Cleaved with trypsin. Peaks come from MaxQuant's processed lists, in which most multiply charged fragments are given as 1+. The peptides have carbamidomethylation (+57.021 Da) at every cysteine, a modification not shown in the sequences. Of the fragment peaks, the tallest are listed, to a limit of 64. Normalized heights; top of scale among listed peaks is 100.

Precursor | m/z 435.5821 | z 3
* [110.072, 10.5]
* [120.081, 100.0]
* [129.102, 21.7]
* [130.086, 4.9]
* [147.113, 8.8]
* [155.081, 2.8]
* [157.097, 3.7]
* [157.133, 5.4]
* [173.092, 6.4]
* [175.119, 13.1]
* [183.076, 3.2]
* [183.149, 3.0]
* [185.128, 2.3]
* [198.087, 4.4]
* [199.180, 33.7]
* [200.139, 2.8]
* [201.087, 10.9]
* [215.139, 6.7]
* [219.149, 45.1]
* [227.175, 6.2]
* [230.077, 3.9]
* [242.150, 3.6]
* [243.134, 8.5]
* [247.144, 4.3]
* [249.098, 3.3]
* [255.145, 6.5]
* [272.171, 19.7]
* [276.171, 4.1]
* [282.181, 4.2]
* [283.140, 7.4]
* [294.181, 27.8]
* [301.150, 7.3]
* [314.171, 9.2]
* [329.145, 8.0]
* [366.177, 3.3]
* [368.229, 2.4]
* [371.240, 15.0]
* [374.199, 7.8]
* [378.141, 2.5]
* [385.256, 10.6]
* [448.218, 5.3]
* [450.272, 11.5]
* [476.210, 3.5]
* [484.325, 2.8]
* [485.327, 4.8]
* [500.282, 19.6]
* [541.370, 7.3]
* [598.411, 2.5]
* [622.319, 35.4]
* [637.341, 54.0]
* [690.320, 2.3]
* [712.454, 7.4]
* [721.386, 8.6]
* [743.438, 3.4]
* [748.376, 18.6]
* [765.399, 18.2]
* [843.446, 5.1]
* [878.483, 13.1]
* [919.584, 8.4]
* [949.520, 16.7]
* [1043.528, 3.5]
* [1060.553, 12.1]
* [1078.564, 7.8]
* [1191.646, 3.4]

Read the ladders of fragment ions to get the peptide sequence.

The neutral mass of the precursor (m/z 435.5821, 3+) is 1303.724 Da.

Reading from the C-terminal end, the y series starts at water plus a proton (19.018):
y1 175.119: +156.101 = R
y2 272.171: +97.052 = P
y3 371.240: +99.069 = V
y4 500.282: +129.042 = E
y5 637.341: +137.059 = H
y6 765.399: +128.058 = Q
y7 878.483: +113.084 = L/I
y8 949.520: +71.037 = A
y9 1078.564: +129.044 = E
y10 1191.646: +113.082 = L/I
MH+ - last y ion: 113.09 = L/I

Match: LLEALQHEVPR, calculated mass 1303.725 Da. These steps cannot tell L from I.

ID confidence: 0.99
Annotation:
ion	m/z
imm. H	110.07
y1+	175.12
a2+	199.18
b2+	227.18
y2-NH3+	255.15
y2+	272.17
internal-LEA	314.17
internal-HEV	366.18
y3+	371.24
y6-H2O++	374.20
y4+	500.28
y5+	637.34
y6-NH3+	748.38
y6+	765.40
y7+	878.48
y8+	949.52
y9-H2O+	1060.55
y9+	1078.56
y10+	1191.65